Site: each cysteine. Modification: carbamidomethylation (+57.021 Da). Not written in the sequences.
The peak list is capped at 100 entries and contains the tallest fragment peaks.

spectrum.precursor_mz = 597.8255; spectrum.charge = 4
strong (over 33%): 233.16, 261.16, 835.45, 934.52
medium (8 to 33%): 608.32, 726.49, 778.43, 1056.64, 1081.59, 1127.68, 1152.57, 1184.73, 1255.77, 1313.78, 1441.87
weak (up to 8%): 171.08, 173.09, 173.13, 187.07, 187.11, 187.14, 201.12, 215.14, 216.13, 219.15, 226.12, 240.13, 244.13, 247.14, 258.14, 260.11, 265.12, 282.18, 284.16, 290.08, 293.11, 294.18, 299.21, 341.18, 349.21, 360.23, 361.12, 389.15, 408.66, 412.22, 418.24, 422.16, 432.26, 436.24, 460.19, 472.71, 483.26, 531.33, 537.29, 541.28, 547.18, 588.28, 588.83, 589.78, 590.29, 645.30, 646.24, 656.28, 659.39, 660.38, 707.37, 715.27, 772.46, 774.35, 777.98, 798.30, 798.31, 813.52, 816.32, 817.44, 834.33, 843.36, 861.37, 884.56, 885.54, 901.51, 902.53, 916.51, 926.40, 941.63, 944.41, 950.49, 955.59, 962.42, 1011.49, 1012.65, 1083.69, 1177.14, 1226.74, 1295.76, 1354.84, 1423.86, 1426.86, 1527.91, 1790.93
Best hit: KVCEAGESTLSVATAASKPLIQK
Chance of being right: 99%
Other candidates: none in contention
Mods: only the fixed ones; Molecular formula: C102H178N28O35S; Precursor error: -0.0 ppm; Share of listed intensity explained: 17%; Bond coverage: 13 of 22; Protein: Perilipin (NEMVEDRAFT_v1g237612, A7SZB9); Location: 59-81; Precursor neutral mass: 2387.273 Da
Fragment assignments:
  258.14 y_2-NH3
  472.71 b_9-H2O++
  588.28 b_5
  645.30 b_6
  726.49 y_6
  774.35 b_7
  813.52 y_7
  843.36 b_8-H2O
  861.37 b_8
  884.56 y_8
  944.41 b_9-H2O
  955.59 y_9
  962.42 b_9
  1056.64 y_10
  1127.68 y_11
  1226.74 y_12
  1295.76 y_13-H2O
  1313.78 y_13
  1426.86 y_14
  1527.91 y_15

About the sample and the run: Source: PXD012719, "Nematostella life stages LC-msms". Source species: Nematostella vectensis. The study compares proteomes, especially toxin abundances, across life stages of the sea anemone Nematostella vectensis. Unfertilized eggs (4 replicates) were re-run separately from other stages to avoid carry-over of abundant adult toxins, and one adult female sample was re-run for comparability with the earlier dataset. The digestion used trypsin. Spectrometer: Q Exactive. These are deconvoluted peaks, so an ion of higher charge, the precursor included, can appear at its 1+ m/z.